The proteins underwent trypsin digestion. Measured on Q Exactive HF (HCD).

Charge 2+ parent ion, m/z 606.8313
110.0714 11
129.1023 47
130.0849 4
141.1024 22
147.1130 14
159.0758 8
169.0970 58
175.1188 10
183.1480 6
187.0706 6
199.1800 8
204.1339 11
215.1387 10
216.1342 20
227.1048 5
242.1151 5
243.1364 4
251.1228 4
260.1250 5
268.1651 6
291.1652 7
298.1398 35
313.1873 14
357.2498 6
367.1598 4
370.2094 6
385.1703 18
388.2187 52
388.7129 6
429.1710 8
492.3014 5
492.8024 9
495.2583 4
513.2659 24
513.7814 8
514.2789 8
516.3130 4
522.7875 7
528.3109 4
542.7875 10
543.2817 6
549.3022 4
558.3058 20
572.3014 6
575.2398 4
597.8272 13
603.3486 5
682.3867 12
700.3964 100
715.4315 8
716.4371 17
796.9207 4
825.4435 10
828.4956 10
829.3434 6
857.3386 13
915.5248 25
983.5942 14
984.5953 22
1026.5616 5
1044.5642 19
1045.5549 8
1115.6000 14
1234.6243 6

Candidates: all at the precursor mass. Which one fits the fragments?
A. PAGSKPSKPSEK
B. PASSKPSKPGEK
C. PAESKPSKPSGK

Which one? C, PAESKPSKPSGK. Matches (b and y ions) = 6 for A, 6 for B and 18 for C.

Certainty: firm
Fragment assignments:
- y1+, 147.1130
- y2+, 204.1339
- y3+, 291.1652
- y4+, 388.2187
- y5+, 516.3130
- y6+, 603.3486
- y7+, 700.3964
- y8+, 828.4956
- y9+, 915.5248
- y10+, 1044.5642
- y10++, 522.7875
- y11+, 1115.6000
- y11++, 558.3058
- b2+, 169.0970
- b3+, 298.1398
- b4+, 385.1703
- b5+, 513.2659
- b8+, 825.4435
- y1-H2O+, 129.1023
- y1-NH3+, 130.0849
- y4-H2O+, 370.2094
- y7-H2O+, 682.3867
- y10-H2O+, 1026.5616
- y10-H2O++, 513.7814
- y10-NH3++, 514.2789
- y11-H2O++, 549.3022
- b4-H2O+, 367.1598
- b5-H2O+, 495.2583
- a2+, 141.1024
- parent-H2O++, 597.8272
- internal-SK, 216.1342
- internal-PSG, 242.1151
- internal-SKP, 313.1873